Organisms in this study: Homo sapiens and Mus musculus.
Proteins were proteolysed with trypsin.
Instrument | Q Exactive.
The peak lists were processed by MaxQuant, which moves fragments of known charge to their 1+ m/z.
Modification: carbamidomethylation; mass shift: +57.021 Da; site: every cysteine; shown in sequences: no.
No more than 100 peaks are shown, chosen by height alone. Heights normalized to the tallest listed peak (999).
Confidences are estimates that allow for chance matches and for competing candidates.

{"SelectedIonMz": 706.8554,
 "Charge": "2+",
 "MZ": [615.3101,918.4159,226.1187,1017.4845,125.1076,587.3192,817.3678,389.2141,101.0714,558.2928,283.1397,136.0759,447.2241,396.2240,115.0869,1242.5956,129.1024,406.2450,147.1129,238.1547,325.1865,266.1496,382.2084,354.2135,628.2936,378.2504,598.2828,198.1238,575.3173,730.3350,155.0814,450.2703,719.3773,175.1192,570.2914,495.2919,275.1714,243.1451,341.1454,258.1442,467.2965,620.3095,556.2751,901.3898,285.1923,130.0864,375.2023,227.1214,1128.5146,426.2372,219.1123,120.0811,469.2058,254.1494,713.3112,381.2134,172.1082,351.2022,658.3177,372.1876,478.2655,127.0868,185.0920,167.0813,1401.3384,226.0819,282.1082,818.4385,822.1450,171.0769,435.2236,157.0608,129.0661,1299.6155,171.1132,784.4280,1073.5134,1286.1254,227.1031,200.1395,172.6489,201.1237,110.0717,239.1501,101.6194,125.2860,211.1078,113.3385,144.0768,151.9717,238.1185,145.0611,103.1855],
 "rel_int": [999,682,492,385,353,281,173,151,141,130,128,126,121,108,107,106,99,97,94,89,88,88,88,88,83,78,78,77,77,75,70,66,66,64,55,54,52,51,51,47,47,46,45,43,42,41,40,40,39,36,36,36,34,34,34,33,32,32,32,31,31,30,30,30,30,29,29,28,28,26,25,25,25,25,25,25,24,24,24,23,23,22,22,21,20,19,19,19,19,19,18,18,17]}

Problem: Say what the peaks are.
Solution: imm. Q at 101.0714 | int(GP-CO) at 127.0868 | y1-H2O at 129.1024 | y1-NH3 at 130.0864 | y1 at 147.1129 | int(GP) at 155.0814 | b2 at 171.1132 | int(PQ-CO) at 198.1238 | int(VT) at 201.1237 | int(PQ) at 226.1187 | int(PE) at 227.1031 | int(PQ) 13C at 227.1214 | y2-NH3 at 258.1442 | y2 at 275.1714 | int(GPQ) at 283.1397 | int(PQV) at 325.1865 | int(PEN) at 341.1454 | y3-NH3 at 372.1876 | int(GPQV) at 382.2084 | y3 at 389.2141 | b4 at 396.2240 | int(PQVT) at 426.2372 | a5 at 467.2965 | int(PENQ) at 469.2058 | b5-NH3 at 478.2655 | b5 at 495.2919 | y5-NH3 at 598.2828 | y5 at 615.3101 | int(PQVTSD) at 628.2936 | y6-NH3 at 713.3112 | y6 at 730.3350 | y7 at 817.3678 | y8-NH3 at 901.3898 | y8 at 918.4159 | y9 at 1017.4845 | y10-NH3 at 1128.5146 | y11 at 1242.5956 | y12 at 1299.6155

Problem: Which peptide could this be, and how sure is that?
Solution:
* LGPQVTSDPENQK [99%]

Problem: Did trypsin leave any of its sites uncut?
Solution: Missed cleavages: none.